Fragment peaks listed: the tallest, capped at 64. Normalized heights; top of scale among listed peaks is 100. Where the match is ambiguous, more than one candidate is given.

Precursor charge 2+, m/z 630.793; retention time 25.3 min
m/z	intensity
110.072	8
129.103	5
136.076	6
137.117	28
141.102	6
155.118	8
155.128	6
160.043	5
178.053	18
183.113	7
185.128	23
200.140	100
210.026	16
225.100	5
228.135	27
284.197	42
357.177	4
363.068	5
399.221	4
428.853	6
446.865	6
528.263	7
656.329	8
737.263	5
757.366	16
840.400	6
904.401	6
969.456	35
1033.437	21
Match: NIEM(+15.99)TQEDVR(+10.01) 99%
Modified residues: oxidation on M4 and a heavy SILAC label on R10; Chemical formula: C43[13C]6H83N11[15N]4O21S; Bond coverage: 8 of 9; Order not shown by the fragments: N1-I2
Peaks accounted for:
* 185.128 = y1
* 200.140 = a2
* 228.135 = b2
* 284.197 = y2
* 357.177 = b3
* 399.221 = y3
* 528.263 = y4
* 656.329 = y5
* 757.366 = y6
* 904.401 = y7
* 969.456 = y8-64
* 1033.437 = y8

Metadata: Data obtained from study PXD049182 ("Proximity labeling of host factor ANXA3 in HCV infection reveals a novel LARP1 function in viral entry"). Sample details: organism: Homo sapiens; hepatitis C virus; strain: Huh7.5; material: cell lysate streptavidin pull-down; extract: biotinylated proteins, streptavidin enrichment, in-gel trypsin digest. Proteins were proteolysed with trypsin. The peptide ions were fragmented by HCD; the mass spectrometer was Q Exactive.